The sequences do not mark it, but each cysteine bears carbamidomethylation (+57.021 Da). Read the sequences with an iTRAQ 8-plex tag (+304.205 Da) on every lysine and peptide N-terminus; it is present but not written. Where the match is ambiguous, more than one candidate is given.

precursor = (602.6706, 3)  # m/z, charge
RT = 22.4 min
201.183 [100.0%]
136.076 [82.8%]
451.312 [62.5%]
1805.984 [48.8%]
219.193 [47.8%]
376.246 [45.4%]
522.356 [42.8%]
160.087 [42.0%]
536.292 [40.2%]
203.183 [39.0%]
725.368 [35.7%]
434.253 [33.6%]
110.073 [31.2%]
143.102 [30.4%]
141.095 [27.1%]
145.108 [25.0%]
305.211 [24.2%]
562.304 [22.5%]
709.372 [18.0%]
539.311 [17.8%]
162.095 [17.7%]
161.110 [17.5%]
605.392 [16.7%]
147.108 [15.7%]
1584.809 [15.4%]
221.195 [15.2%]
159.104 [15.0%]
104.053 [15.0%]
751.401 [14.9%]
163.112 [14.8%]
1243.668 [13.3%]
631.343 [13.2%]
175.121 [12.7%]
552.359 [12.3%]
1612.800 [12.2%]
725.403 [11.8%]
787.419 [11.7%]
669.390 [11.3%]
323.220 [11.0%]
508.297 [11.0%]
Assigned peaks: 305.211 cleaved tag; 434.253 b(1)+; 451.312 y(1)+; 562.304 b(2)+; 709.372 b(3)+
Ranked matches: {"EQFVEFRDK": "fairly confident"}
Mods: only the fixed ones; Molecular formula: C68[13C]14H128N20[15N]2O23; Monoisotopic mass: 1804.9933 Da; Mass error: -1.8 ppm; Matched intensity: 15%; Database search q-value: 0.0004; From protein: Calumenin (Calu, O35887); Protein's organism: Mus musculus

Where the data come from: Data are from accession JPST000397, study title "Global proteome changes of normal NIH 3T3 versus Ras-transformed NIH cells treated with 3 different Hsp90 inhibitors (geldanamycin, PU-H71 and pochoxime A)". Origin (species): Mus musculus. The sample: material: cultured fibroblast cells; time: 24 h treatment; medium: DMEM with 10% fetal bovine serum; mixed in run: normal NIH-3T3 and Ras-transformed NIH-3T3 cells treated with vehicle (DMSO), geldanamycin, PU-H71 or pochoxime A. Proteins were proteolysed with trypsin. Mass spectrometer: TripleTOF 5600.